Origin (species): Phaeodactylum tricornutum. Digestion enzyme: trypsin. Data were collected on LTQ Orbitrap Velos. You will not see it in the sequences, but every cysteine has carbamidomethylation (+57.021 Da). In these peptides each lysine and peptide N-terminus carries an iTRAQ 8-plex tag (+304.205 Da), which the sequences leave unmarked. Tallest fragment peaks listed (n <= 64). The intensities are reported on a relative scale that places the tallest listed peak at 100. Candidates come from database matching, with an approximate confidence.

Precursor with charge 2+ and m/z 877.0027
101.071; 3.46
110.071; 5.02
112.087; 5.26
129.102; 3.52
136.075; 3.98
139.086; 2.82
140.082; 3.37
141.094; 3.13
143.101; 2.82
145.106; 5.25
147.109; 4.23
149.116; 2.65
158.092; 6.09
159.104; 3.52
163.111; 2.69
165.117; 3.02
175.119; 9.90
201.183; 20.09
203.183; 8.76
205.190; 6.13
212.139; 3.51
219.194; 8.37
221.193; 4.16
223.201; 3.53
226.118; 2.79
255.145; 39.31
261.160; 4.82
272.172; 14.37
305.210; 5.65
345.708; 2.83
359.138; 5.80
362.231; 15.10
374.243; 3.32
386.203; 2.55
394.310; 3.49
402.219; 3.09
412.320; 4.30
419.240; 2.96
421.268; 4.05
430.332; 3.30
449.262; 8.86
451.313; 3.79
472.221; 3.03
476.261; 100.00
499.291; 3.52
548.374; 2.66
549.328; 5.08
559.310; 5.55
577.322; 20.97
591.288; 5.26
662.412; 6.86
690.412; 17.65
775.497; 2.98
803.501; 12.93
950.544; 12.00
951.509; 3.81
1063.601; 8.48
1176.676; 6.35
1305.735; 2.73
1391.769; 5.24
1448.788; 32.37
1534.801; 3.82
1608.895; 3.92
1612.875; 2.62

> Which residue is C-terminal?
Arginine, R.

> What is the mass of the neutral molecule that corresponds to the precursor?
A neutral mass of 1751.991 Da follows from (m/z − 1.00728) × 2.

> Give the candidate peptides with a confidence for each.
{"GSQLLFLVDGFPR": "99%"}

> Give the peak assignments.
101.07: Q immonium; 112.09: R-NH3 immonium; 158.09: y1-NH3; 175.12: y1; 255.15: y2-NH3; 261.16: internal LF; 272.17: y2; 305.21: cleaved tag; 362.23: b1; 374.24: internal LLF; 402.22: y7++; 419.24: y3; 421.27: a2; 449.26: b2; 476.26: y4; 549.33: a3; 559.31: b3-H2O; 577.32: b3; 591.29: y5; 662.41: a4; 690.41: b4; 775.50: a5; 803.50: b5; 950.54: b6; 1063.60: y9; 1176.68: y10; 1391.77: y12

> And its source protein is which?
Uncharacterized protein (PTTT1_LOCUS32917, A0A8J9SZZ4), residues 77 to 89.

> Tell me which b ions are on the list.
b1, b2, b3, b4, b5 and b6.

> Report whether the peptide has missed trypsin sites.
No missed sites.